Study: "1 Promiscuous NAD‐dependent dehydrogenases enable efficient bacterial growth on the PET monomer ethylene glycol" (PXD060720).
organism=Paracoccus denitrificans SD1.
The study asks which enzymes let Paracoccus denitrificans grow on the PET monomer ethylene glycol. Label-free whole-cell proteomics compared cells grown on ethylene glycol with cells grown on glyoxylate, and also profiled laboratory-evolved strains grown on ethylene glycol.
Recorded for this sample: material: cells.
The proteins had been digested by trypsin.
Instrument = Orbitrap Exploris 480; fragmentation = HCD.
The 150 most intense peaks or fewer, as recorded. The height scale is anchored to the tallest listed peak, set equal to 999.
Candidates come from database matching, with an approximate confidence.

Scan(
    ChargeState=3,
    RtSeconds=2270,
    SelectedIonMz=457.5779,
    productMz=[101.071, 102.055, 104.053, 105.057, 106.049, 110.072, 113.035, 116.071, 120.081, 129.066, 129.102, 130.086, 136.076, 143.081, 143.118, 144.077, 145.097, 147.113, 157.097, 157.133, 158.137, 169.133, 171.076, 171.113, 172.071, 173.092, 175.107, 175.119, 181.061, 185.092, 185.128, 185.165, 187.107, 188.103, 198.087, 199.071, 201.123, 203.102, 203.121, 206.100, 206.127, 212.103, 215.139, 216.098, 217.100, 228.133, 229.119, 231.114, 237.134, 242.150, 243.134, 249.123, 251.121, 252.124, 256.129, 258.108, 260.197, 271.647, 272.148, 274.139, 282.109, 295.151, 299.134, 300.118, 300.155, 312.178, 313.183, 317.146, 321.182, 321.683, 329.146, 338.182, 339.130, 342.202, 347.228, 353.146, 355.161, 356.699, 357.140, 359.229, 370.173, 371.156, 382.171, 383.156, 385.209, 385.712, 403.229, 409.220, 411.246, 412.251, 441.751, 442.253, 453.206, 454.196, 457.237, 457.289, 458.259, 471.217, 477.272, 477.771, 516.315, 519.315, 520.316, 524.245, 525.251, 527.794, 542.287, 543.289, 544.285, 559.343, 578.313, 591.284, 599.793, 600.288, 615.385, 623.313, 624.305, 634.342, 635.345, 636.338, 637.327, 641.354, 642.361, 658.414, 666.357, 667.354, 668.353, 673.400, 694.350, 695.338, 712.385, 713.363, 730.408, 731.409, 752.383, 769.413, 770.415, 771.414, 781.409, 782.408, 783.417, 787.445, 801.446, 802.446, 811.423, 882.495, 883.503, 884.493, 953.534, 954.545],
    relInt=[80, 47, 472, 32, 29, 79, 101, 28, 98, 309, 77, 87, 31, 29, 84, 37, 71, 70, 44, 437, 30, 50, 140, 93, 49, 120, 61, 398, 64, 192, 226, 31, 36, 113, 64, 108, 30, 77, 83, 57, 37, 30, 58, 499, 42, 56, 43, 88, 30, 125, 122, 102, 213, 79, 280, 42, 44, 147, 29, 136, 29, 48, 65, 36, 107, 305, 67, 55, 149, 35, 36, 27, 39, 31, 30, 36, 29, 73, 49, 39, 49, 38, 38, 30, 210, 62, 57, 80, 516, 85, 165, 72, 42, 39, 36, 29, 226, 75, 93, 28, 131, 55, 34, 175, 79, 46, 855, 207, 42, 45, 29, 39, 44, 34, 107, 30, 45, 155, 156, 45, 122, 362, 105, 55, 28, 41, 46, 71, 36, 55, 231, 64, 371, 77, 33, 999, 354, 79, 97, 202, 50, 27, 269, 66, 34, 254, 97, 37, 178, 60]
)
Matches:
#1 TNTTAIGAVMVHR [99%]
Monoisotopic mass: 1369.7136 Da; Share of listed intensity explained: 65%; Cleavages seen: 12 of 12; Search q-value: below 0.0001; From protein: Malate dehydrogenase (Oxaloacetate-decarboxylating) (NADP(+))., Phosphate acetyltransferase (Pden_2224, A1B472)
Peak labels: 101.071: int(GA-CO) | 104.053: M immonium | 105.057: M immonium 13C | 110.072: H immonium | 129.066: int(GA) | 143.118: int(IG-CO) | 145.097: int(TA-CO) | 157.133: int(AI-CO) | 158.137: int(AI-CO) 13C | 171.113: int(IG) | 173.092: int(TA) | 175.107: int(TT-CO) | 175.119: y_1 | 185.092: int(TT-H2O) | 185.128: int(AI) | 188.103: a_2 | 198.087: b_2-H2O | 199.071: b_2-NH3 | 203.102: int(TT) | 203.121: int(VM-CO) | 206.127: y_3²⁺ | 216.098: b_2 | 217.100: b_2 13C | 228.133: int(GAV) | 231.114: int(VM) | 237.134: int(VH) | 242.150: int(AIG) | 256.129: int(TTA-H2O) | 271.647: y_4²⁺ | 272.148: y_4²⁺ 13C | 274.139: int(TTA) | 295.151: y_2-NH3 | 299.134: b_3-H2O | 300.118: b_3-NH3 | 312.178: y_2 | 313.183: y_2 13C | 317.146: b_3 | 321.182: y_5²⁺ | 321.683: y_5²⁺ 13C | 356.699: y_6²⁺ | 385.209: y_7²⁺ | 385.712: y_7²⁺ 13C | 411.246: y_3 | 412.251: y_3 13C | 441.751: y_8²⁺ | 442.253: y_8²⁺ 13C | 471.217: b_5-H2O | 477.272: y_9²⁺ | 477.771: y_9²⁺ 13C | 527.794: y_10²⁺ | 542.287: y_4 | 543.289: y_4 13C | 578.313: y_11²⁺ | 635.345: y_12²⁺ | 641.354: y_5 | 642.361: y_5 13C | 712.385: y_6 | 752.383: y_7-NH3 | 769.413: y_7 | 770.415: y_7 13C | 771.414: y_7 13C2 | 811.423: b_9-H2O | 882.495: y_8 | 883.503: y_8 13C | 953.534: y_9 | 954.545: y_9 13C